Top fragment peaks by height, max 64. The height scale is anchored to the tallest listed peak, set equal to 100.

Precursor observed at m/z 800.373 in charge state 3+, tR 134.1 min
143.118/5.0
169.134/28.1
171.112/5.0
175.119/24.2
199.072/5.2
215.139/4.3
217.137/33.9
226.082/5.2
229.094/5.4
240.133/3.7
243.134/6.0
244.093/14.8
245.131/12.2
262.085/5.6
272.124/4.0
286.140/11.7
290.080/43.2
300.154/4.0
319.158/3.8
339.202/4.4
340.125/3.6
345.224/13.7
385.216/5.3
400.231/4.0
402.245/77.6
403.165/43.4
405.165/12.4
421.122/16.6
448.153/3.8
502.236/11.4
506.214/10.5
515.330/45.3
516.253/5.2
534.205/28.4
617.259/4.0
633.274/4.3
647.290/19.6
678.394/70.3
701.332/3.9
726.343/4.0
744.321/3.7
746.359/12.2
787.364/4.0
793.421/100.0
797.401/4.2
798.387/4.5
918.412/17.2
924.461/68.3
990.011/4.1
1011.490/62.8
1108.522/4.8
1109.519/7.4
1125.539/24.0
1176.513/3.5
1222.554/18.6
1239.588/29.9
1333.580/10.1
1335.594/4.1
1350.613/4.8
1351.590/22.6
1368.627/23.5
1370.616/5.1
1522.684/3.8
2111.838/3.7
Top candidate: LMC(cam)ELVDGIENNSMDYLGGIR (very high)
Chemical formula: C100H163N27O35S3
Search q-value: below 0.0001
Source protein: Transcriptional regulator (B9G79_12900, A0A1Z3NAA0)
Organism: Bdellovibrio bacteriovorus
Measured neutral mass: 2398.097 Da
Order not shown by the fragments: L1-M2, D7-G8, G19-I20
Peak identities: int. GI-CO 143.12; int. GI 171.11; y1 175.12; int. EL-CO 215.14; a2 217.14; int. EN-H2O 226.08; int. NN 229.09; int. EL 243.13; int. EN 244.09; b2 245.13; int. C(cam)E-CO 262.09; int. VDG 272.12; int. DGI 286.14; int. C(cam)E 290.08; int. GIE 300.15; y3 345.22; y4-NH3 385.22; y4 402.25; int. C(cam)EL 403.17; b3 405.17; int. MC(cam)E 421.12; int. NSMD 448.15; int. C(cam)ELV 502.24; a4 506.21; y5 515.33; b4 534.21; b5 647.29; y6 678.39; b6 746.36; y7 793.42; b8 918.41; y8 924.46; y9 1011.49; y10 1125.54; y11-NH3 1222.55; y11 1239.59; y12-H2O 1350.61; y12-NH3 1351.59; y12 1368.63; b12-H2O 1370.62

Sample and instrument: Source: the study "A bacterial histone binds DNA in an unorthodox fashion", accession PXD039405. Recorded for this sample: organism: Bdellovibrio bacteriovorus; material: cells; extract: whole cell extract; method: Q Exactive, HCD, 120 min gradient. Proteins were proteolysed with trypsin. Acquired with HCD fragmentation.